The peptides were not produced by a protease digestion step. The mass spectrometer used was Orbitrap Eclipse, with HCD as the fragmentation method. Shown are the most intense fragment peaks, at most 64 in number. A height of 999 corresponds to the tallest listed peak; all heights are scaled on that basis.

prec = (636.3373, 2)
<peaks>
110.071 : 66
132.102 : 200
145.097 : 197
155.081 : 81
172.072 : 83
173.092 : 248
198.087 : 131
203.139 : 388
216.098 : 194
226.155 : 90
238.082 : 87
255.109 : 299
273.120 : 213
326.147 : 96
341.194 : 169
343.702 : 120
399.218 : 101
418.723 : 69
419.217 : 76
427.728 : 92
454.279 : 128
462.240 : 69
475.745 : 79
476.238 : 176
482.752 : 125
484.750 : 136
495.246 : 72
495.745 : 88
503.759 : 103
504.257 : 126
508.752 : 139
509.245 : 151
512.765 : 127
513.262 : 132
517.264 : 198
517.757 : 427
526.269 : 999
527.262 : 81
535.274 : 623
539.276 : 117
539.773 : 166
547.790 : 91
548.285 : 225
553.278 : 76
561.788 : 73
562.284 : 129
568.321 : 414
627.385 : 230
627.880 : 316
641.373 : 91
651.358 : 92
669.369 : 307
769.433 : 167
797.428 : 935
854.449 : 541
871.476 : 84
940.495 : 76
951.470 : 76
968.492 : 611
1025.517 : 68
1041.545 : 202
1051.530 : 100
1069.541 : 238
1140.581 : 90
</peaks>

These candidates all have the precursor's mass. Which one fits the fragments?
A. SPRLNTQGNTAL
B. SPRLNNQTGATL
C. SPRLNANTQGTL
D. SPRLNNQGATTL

A, peptide SPRLNTQGNTAL.

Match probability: 0.99
Peak assignments: 132.102 y(1) | 145.097 internal TA-CO | 155.081 internal TA-H2O | 172.072 internal GN | 173.092 internal TA | 198.087 internal NT-H2O | 203.139 y(2) | 216.098 internal NT | 255.109 internal GNT-H2O | 273.120 internal GNT | 341.194 b(3) | 399.218 b(7)^2 | 418.723 b(8)-H2O^2 | 419.217 b(8)-NH3^2 | 427.728 b(8)^2 | 454.279 b(4) | 475.745 b(9)-H2O^2 | 476.238 b(9)-NH3^2 | 484.750 b(9)^2 | 526.269 b(10)-H2O^2 | 535.274 b(10)^2 | 561.788 b(11)-H2O^2 | 562.284 b(11)-NH3^2 | 568.321 b(5) | 641.373 a(6) | 651.358 b(6)-H2O | 669.369 b(6) | 769.433 a(7) | 797.428 b(7) | 854.449 b(8) | 940.495 a(9) | 951.470 b(9)-NH3 | 968.492 b(9) | 1041.545 a(10) | 1051.530 b(10)-H2O | 1069.541 b(10) | 1140.581 b(11)